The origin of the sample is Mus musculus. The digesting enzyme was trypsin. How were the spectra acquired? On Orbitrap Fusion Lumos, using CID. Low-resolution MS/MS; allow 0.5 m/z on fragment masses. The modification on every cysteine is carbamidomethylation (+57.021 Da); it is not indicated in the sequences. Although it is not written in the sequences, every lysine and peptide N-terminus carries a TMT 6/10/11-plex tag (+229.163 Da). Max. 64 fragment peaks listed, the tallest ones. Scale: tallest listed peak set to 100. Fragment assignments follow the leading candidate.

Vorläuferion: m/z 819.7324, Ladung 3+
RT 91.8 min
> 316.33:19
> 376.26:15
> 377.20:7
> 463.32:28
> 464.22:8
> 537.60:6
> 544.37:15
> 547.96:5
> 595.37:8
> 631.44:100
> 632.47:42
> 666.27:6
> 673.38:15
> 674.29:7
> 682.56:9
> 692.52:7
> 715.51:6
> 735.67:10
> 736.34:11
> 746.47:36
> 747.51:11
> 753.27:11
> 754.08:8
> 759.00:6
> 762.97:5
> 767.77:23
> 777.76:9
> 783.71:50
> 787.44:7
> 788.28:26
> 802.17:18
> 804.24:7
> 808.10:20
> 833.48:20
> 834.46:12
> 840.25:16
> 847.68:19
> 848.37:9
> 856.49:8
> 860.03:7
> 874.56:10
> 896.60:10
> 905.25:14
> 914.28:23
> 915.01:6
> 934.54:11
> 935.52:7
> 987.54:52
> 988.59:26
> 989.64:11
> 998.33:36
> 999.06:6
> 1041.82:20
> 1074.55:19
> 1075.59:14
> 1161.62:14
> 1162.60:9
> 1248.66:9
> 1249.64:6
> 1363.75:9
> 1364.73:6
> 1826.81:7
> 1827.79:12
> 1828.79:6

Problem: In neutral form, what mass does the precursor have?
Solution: With 1.00728 as the proton mass, (m/z − 1.00728) × 3 = 2456.175 Da.

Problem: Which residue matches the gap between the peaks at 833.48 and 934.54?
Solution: Taking the difference yields 101.06, in agreement with threonine (T), residue mass 101.05.

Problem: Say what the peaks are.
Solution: [(376.26, "y1+"), (463.32, "y2+"), (631.44, "y4+"), (746.47, "y5+"), (833.48, "y6+"), (934.54, "y7+"), (547.96, "y8++"), (692.52, "y11++"), (735.67, "y12++"), (544.37, "b3+"), (673.38, "b4+"), (787.44, "b5+"), (874.56, "b6+"), (987.54, "b7+"), (1074.55, "b8+"), (1161.62, "b9+"), (1248.66, "b10+"), (1363.75, "b11+"), (682.56, "b11++"), (1826.81, "b15+"), (914.28, "b15++"), (998.33, "b17++"), (1041.82, "b18++"), (753.27, "b12-H2O++"), (847.68, "b14-H2O++"), (316.33, "y4++ or a1+"), (464.22, "y2+ iso1"), (632.47, "y4+ iso1"), (674.29, "b4+ iso1"), (747.51, "y5+ iso1"), (834.46, "y6+ iso1"), (935.52, "y7+ iso1"), (988.59, "b7+ iso1"), (1075.59, "b8+ iso1"), (1162.60, "b9+ iso1"), (1249.64, "b10+ iso1"), (1364.73, "b11+ iso1")]

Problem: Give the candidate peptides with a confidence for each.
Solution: NSIENSLSSSDCTSDPASK - 99%

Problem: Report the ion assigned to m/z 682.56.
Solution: You are looking at b11++ at m/z 682.56, which corresponds to the first 11 residues (NSIENSLSSSD), charge 2+.

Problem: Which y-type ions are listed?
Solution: y1, y2, y4, y5, y6, y7, y8, y11 and y12.

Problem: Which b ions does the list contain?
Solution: b3, b4, b5, b6, b7, b8, b9, b10, b11, b15, b17 and b18.